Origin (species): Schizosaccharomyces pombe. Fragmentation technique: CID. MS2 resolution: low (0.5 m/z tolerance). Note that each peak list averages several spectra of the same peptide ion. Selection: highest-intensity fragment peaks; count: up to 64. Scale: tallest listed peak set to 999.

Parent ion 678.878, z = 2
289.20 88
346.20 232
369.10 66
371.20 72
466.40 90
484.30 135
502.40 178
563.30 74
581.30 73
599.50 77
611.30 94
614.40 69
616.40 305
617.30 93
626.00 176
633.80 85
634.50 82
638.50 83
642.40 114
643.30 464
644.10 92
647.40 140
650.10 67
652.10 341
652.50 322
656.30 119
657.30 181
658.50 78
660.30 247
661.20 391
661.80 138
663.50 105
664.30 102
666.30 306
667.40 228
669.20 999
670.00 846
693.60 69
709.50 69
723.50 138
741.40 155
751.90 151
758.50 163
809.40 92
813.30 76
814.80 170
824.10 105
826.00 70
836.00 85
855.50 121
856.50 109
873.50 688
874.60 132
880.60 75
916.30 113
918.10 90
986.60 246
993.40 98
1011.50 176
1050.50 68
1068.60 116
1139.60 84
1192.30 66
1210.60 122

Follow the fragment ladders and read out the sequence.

The neutral mass of the precursor (m/z 678.878, 2+) is 1355.741 Da.

y series from the C-terminal end, starting value H2O + H+ (19.018):
y? 289.20: +270.18 = a gap that could be N + R
y? 346.20: +57.00 = G
y? 502.40: +156.20 = a gap that could be R, or G + V
y? 616.40: +114.00 = N
y? 758.50: +142.10 = a mass that would fit A + A
y? 873.50: +115.00 = D
y? 986.60: +113.10 = L/I
Taking the last y ion from MH+ leaves 370.15 = an unread stretch

b ladder as read from the N-terminus, with a proton (1.007) as the base:
b? 371.20: +370.19 = an unread stretch
b? 484.30: +113.10 = L/I
b? 599.50: +115.20 = D
b? 741.40: +141.90 = a mass that would fit A + A
b? 855.50: +114.10 = N
b? 1011.50: +156.00 = a gap that could be R, or G + V
b? 1068.60: +57.10 = G
b? 1139.60: +71.00 = A
b? 1210.60: +71.00 = A
From the last b ion to the whole peptide (MH+, less water): 128.14 = K/Q

Sequence with mass gaps: [gap 370.19]LD[gap 141.90]N[gap 156.00]GAA(K/Q). L stands for leucine or isoleucine, which have the same mass.

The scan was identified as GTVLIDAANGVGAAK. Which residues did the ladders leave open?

GTVL weighs 370.222, for the gap of 370.19.
AA weighs 142.074, for the gap of 141.90.
GV weighs 156.090, for the gap of 156.00.
Whole peptide: calculated 1355.741 Da, measured 1355.741.

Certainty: firm, 99%
Ion assignments:
| m/z | ion |
|---|---|
| 289.20 | y3 |
| 346.20 | y4 |
| 371.20 | b4 |
| 466.40 | b5-H2O |
| 484.30 | b5 |
| 502.40 | y6 |
| 581.30 | b6-H2O |
| 599.50 | b6 |
| 616.40 | y7 |
| 617.30 | y7 iso1 |
| 642.40 | a7 |
| 723.50 | b8-H2O |
| 741.40 | b8 |
| 758.50 | y9 |
| 855.50 | b9 |
| 873.50 | y10 |
| 874.60 | y10 iso1 |
| 986.60 | y11 |
| 1011.50 | b11 |
| 1050.50 | b12-H2O |
| 1068.60 | b12 |
| 1139.60 | b13 |
| 1210.60 | b14 |